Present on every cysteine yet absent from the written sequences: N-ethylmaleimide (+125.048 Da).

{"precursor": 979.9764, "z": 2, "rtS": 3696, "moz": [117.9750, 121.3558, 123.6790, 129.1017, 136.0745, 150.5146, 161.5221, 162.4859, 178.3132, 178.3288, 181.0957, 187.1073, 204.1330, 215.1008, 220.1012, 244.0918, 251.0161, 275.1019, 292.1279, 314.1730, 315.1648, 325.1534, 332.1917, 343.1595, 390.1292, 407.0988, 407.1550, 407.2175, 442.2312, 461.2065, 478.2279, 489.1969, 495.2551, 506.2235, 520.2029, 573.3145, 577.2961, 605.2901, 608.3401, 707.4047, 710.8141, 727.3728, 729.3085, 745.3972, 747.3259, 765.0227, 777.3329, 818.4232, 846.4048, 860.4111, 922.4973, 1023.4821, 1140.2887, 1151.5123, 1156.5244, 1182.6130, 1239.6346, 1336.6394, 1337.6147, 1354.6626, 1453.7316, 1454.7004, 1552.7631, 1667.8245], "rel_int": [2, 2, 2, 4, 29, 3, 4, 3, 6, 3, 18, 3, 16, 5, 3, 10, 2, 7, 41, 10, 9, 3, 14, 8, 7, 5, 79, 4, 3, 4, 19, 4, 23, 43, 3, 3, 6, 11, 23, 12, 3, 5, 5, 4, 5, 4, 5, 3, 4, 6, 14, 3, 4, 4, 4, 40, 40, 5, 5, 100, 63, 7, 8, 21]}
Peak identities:
| m/z | ion |
|---|---|
| 204.1330 | y2 |
| 332.1917 | y3 |
| 495.2551 | y4 |
| 608.3401 | y5 |
| 707.4047 | y6 |
| 922.4973 | y8 |
| 1182.6130 | y10 |
| 1239.6346 | y11 |
| 1354.6626 | y12 |
| 1453.7316 | y13 |
| 727.3728 | y13^2+ |
| 1667.8245 | y15 |
| 292.1279 | b2 |
| 407.1550 | b3 |
| 506.2235 | b4 |
| 605.2901 | b5 |
| 777.3329 | b7 |
| 129.1017 | y1-18 |
| 187.1073 | y2-17 |
| 315.1648 | y3-17 |
| 478.2279 | y4-17 |
| 1336.6394 | y12-18 |
| 275.1019 | b2-17 |
| 390.1292 | b3-17 |
| 489.1969 | b4-17 |
| 577.2961 | a5 |
| 215.1008 | int. DV |
| 244.0918 | int. QD |
| 314.1730 | int. DVV |
| 343.1595 | int. QDV |
| 442.2312 | int. QDVV |
| 136.0745 | imm Y |
Interpretation: YQDVVN[+0.9840]GPYSQVLYQGK - 0.99
PTMs: deamidation on N6
Chemical formula: C89H131N21O29
Monoisotopic mass: 1957.9422 Da
Mass error: -2.0 ppm
Matched intensity: 83%
Bonds covered: 12 of 16
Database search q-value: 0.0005
Precursor neutral mass: 1957.938 Da
Order not fixed by the main ion series: Y1-Q2, P8-Y9, S10-Q11, G16-K17

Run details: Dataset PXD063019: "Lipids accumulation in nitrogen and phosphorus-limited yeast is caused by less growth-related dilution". Organisms in this study: Yarrowia lipolytica and Rhodotorula toruloides. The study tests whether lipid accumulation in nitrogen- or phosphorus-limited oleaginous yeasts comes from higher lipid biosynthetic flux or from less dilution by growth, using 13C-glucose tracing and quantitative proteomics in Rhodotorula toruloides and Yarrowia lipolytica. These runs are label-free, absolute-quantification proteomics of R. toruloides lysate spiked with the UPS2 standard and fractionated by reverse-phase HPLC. Conditions of this sample: strain: IFO0880; material: cells; method: label-free data-dependent acquisition, Orbitrap Fusion Lumos. The protein sample was treated with trypsin for digestion. Precursor fragmentation: HCD.